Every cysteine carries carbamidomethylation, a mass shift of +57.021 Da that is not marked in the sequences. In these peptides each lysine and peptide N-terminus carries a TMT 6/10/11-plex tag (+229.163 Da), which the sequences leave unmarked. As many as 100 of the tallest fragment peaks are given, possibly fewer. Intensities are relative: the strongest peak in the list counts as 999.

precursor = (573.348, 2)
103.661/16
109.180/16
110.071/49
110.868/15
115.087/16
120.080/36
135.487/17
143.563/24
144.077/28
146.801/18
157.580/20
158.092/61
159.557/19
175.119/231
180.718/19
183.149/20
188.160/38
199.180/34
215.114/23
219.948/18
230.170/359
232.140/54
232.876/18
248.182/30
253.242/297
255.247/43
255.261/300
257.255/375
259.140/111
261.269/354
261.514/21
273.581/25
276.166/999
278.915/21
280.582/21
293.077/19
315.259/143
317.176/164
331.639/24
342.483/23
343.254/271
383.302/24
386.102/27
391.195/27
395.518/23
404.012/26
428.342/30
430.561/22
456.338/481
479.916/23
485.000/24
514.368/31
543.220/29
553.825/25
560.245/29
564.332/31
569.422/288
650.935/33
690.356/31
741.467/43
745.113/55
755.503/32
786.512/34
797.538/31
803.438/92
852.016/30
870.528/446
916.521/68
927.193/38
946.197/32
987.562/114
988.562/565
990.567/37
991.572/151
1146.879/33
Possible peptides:
- LLIWDTR (50%)
- ILLWDTR (50%)
These differ only by I and L, which have the same mass.
Ions assigned, assuming the first:
ion	m/z
y(1)-NH3+	158.092
y(1)+	175.119
cleaved tag	230.170
y(2)-NH3+	259.140
y(2)+	276.166
a(1)+	315.259
b(1)+	343.254
y(3)+	391.195
a(2)+	428.342
b(2)+	456.338
y(4)-NH3+	560.245
b(3)+	569.422
y(5)+	690.356
b(4)+	755.503
y(6)+	803.438
b(5)+	870.528

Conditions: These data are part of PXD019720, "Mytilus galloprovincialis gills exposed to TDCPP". The biological source of the sample is Mytilus galloprovincialis. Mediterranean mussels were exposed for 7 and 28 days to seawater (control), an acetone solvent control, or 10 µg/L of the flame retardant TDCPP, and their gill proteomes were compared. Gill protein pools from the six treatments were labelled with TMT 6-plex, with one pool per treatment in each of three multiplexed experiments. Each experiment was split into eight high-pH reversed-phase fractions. The sample: run type: fraction series; material: gills; mixed conditions: control, solvent control (acetone) and TDCPP 10 µg/L at 7 and 28 days; extract: high pH reversed-phase peptide fraction; fraction: fraction 8. The protease used was trypsin. Mass spectrometer used: LTQ Orbitrap Elite.